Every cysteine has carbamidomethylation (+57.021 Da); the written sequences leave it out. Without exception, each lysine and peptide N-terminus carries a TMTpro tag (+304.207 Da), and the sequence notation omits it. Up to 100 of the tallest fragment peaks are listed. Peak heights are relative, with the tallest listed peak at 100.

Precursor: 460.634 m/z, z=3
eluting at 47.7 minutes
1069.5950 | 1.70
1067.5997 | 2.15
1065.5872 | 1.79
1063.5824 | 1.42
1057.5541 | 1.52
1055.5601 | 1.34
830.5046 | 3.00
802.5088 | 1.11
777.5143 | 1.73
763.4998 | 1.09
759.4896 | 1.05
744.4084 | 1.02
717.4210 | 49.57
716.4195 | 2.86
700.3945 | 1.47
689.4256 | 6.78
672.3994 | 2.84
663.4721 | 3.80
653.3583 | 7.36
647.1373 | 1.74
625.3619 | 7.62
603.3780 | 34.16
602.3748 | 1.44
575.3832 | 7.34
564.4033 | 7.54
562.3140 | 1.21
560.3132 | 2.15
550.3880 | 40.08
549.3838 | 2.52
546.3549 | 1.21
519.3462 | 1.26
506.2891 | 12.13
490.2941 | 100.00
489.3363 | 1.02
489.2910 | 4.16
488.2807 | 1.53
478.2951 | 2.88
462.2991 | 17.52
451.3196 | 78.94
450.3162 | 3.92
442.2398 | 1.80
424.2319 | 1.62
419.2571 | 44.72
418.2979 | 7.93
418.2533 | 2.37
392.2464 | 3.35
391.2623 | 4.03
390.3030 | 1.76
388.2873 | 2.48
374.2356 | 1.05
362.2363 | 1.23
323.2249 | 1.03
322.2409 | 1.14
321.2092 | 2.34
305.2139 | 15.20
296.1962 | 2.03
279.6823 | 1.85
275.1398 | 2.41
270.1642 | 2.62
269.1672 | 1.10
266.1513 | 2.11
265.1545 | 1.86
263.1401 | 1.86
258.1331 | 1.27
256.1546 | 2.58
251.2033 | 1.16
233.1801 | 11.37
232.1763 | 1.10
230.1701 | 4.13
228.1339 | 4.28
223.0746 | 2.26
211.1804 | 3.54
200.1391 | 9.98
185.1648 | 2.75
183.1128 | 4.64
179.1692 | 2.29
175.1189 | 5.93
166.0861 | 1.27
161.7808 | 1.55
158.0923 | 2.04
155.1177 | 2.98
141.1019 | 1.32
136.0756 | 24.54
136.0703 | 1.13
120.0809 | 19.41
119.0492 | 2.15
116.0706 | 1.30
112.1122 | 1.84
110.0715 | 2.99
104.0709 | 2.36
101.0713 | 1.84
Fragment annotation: 451.3196 = y1 | 550.3880 = y2 | 663.4721 = y3 | 777.5143 = y4 | 419.2571 = b1 | 490.2941 = b2 | 603.3780 = b3 | 717.4210 = b4 | 830.5046 = b5 | 700.3945 = b4-17 | 391.2623 = a1 | 462.2991 = a2 | 575.3832 = a3 | 689.4256 = a4 | 802.5088 = a5 | 200.1391 = int. LN-28 | 228.1339 = int. LN | 305.2139 = whole tag
Top hit: NALNIVK
Posterior probability: 0.99
Lower-ranked matches: none in contention
Calculated monoisotopic mass: 1378.8793 Da; Matched intensity: 65%; Backbone bonds with an ion: 6 of 6; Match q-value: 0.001; From protein: C-Jun-amino-terminal kinase-interacting protein 4 (SPAG9, O60271); Observed mass: 1378.880 Da

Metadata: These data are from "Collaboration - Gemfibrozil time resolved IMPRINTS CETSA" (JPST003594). Taxonomy: Homo sapiens. Digestion: trypsin. Mass spectrometer Q Exactive, fragmentation HCD.